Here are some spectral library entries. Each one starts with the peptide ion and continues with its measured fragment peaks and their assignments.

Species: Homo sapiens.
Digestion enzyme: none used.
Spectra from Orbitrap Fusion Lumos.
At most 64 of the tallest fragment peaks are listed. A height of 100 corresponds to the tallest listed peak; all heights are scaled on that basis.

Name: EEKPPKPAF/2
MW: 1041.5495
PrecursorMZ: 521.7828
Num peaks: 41
120.08 1 Imm-F
129.10 30
166.09 3 y1
169.10 4 internal PA
203.10 1
226.15 2 internal KP
231.10 4 a2
237.12 1 y2
240.13 4
241.08 2 b2-18
259.09 2 b2
323.21 13 internal KPP
334.18 13 y3
351.17 2
369.18 3 b3-18
462.27 2 y4
466.23 4 b4-18
484.24 1 b4
491.30 2 internal PPKPA
559.32 7 y5
619.39 2
656.38 85 y6
691.38 8 b6-18
709.39 3 b6
762.41 3
767.46 2
784.47 20 y7
788.43 5 b7-18
800.48 2
811.38 1
831.47 2
859.46 18 b8-18
877.48 6 b8
893.50 1
895.49 4
911.51 1
913.51 3 y8
978.54 2
1006.52 3
1024.54 100
1042.55 36 parent
Conf.: 99%

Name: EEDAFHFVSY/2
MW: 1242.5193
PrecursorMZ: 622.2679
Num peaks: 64
110.07 8 Imm-H
120.08 15 Imm-F
129.10 13
136.08 61 Imm-Y
165.05 27
182.08 96 y1
188.07 9
195.08 8
205.10 7
213.09 10
217.08 5
223.11 15
231.10 24 a2
241.08 25 b2-18
251.10 9 y2-18
257.14 7 internal FH-28
259.09 9 b2
269.11 100 y2
285.13 17 internal FH
345.14 8
356.11 26 b3-18
384.20 9 internal HFV
427.15 15 b4-18
432.20 9 internal FHF
471.20 9 internal DAFH
503.28 11
618.26 18
652.31 9 y5
683.28 11
689.34 14
711.27 56 b6-18
717.34 20
729.28 18 b6
767.39 7
785.40 8
798.44 8
799.37 10 y6
804.36 13
830.35 19
840.34 6
848.35 10 a7
858.34 91 b7-18
870.41 9 y7
876.35 37 b7
880.47 12
897.48 7
898.48 23
911.52 9
929.41 19
947.43 9 a8
957.41 85 b8-18
975.42 41 b8
985.44 35 y8
998.48 7
1013.50 7
1026.43 45
1039.58 6
1044.44 54 b9-18
1061.55 9
1062.45 16 b9
1098.49 6
1116.50 11
1134.51 8
1385.52 6
Conf.: 99%

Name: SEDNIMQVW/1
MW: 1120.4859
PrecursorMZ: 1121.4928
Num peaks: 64
159.09 20 Imm-W
178.14 17
188.07 15
189.09 26 a2
200.14 40 internal NI-28
201.09 14
205.10 26 y1
210.12 12
217.08 66 b2
228.13 35 internal NI
230.08 52 internal DN
260.11 82 internal MQ
272.18 11
285.14 13
298.14 16
304.16 31 y2
315.17 15
325.15 10
328.17 10
332.11 25 b3
341.11 19 internal EDN-18
342.15 16
343.14 10
343.16 45 internal DNI
357.14 11
359.12 13 internal EDN
359.17 34 internal NIM
361.15 11
373.19 12 internal IMQ
381.18 12
401.13 40
411.11 10
414.21 14 y3-18
418.16 19 a4
426.20 14
427.18 9
428.14 30 b4-18
429.12 37 b4-17
432.22 10 y3
446.15 96 b4
514.21 59
524.20 20
531.24 69 a5
533.23 10
541.22 33 b5-18
542.21 49 b5-17
559.23 100 b5
579.24 11
597.25 12
602.26 9
613.28 13
645.26 9
655.24 10
662.28 10 a6
672.27 10 b6-18
673.25 20 b6-17
690.27 21 b6
707.65 11
763.59 10
800.32 12 b7-18
801.31 17 b7-17
959.41 10
1058.15 10
1116.33 9
Conf.: 99%

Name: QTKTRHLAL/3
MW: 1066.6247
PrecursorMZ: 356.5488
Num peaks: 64
110.07 9 Imm-H
129.10 11
132.10 26 y1
140.07 2
157.13 4
177.09 2
184.11 4
185.09 2
185.13 2 y2-18
203.14 9 y2
212.10 3 b2-18
249.18 8
278.96 5
353.71 8
358.70 2
367.71 12 b6-18^2+
380.71 3
381.21 3
389.23 3
401.74 5
410.25 13
424.25 10 b7-18^2+
437.26 3
445.77 5
470.22 2
523.31 2 internal KTRH
555.32 2
579.34 2
598.33 7 b5-17
608.40 4
624.35 2
636.39 2
669.37 3
679.43 2
689.38 5
707.39 46
707.44 2
709.45 4
710.43 4 y6
717.38 11
718.36 3
734.41 2 b6-18
735.39 74 b6-17
737.44 9
760.42 2
765.44 10
778.43 13
801.48 2
803.45 7
806.43 12
819.49 35
820.48 100
830.46 5
840.46 9
847.49 7 b7-18
848.48 36 b7-17
890.53 20
891.51 30
901.50 5
918.52 27 b8-18
919.51 9 b8-17
936.53 4 b8
939.57 3 y8
953.55 24
Conf.: 98%